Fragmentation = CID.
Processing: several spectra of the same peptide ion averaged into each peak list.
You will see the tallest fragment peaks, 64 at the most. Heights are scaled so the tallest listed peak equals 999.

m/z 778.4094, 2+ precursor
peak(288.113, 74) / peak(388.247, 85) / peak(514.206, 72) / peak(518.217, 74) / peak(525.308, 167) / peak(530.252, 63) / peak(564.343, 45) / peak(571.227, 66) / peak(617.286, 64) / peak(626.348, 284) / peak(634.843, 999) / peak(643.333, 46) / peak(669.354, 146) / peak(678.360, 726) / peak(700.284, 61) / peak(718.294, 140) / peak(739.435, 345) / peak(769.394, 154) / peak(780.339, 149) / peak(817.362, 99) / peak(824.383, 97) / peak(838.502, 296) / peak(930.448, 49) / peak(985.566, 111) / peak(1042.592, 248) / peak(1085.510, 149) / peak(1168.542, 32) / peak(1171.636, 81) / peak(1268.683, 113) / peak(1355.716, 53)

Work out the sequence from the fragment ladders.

The precursor has m/z 778.4094 and charge 2+, which gives a neutral mass of 1554.804 Da.

We read the y series from the C-terminus, starting from water plus a proton (19.018):
y? 388.247: +369.229 = residues left unassigned
y? 525.308: +137.061 = H
y? 626.348: +101.040 = T
y? 739.435: +113.087 = L/I
y? 838.502: +99.067 = V
y? 985.566: +147.064 = F
y? 1042.592: +57.026 = G
y? 1171.636: +129.044 = E
y? 1268.683: +97.047 = P
y? 1355.716: +87.033 = S
Last y -> MH+ (whole peptide): 200.10 = a gap that could be A + E

b fragments, read from the N-terminus, starting with one proton (1.007):
b? 288.113: +287.106 = residues left unassigned
b? 514.206: +226.093 = a gap that could be E + P
b? 571.227: +57.021 = G
b? 718.294: +147.067 = F
b? 817.362: +99.068 = V
b? 930.448: +113.086 = L/I
b? 1168.542: +238.094 = a gap that could be H + T
Last b ion to MH+ minus water: 369.26 = residues left unassigned

Combined: [gap 200.10]SPEGFVLTH[gap 369.229]. These steps give only the mass of each gap. L stands for leucine or isoleucine, which have the same mass.

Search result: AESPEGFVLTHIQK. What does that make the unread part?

Gap 200.10 -> AE (200.080)
Gap 369.229 -> IQK (369.238)
Total: 1554.804 Da calculated, 1554.804 Da from the precursor.

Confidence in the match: high, 99%
Ion assignments: 288.113 b3, 388.247 y3, 514.206 b5, 525.308 y4, 530.252 internal PEGFV, 571.227 b6, 626.348 y5, 634.843 y11^2, 643.333 internal PEGFVL, 669.354 y12-H2O^2, 678.360 y12^2, 700.284 b7-H2O, 718.294 b7, 739.435 y6, 769.394 precursor-H2O^2, 817.362 b8, 838.502 y7, 930.448 b9, 985.566 y8, 1042.592 y9, 1168.542 b11, 1171.636 y10, 1268.683 y11, 1355.716 y12